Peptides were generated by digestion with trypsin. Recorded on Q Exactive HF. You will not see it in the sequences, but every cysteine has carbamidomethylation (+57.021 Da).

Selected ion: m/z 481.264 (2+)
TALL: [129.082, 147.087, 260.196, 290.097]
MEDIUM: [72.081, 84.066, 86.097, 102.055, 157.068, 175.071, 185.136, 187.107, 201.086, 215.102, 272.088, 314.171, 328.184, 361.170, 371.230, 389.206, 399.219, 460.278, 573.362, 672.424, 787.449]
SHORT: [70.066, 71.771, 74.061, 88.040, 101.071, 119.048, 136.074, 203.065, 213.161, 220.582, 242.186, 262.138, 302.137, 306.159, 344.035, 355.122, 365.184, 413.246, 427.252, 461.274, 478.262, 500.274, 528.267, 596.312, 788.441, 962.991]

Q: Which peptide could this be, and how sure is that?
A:
- SSDVIAELK (confident, 99%)

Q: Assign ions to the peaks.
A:
| m/z | ion |
|---|---|
| 72.081 | imm V |
| 86.097 | imm L/I |
| 88.040 | imm D |
| 102.055 | imm E |
| 175.071 | b2 |
| 187.107 | int DV-CO |
| 201.086 | int AE |
| 203.065 | int SD |
| 213.161 | int VI |
| 215.102 | int DV |
| 242.186 | y2-H2O |
| 260.196 | y2 |
| 272.088 | b3-H2O |
| 290.097 | b3 |
| 314.171 | int IAE |
| 328.184 | int DVI |
| 371.230 | y3-H2O |
| 427.252 | int IAEL |
| 460.278 | y4 |
| 573.362 | y5 |
| 672.424 | y6 |
| 787.449 | y7 |

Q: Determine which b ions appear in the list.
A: b2 and b3.

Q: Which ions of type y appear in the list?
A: y2, y4, y5, y6 and y7.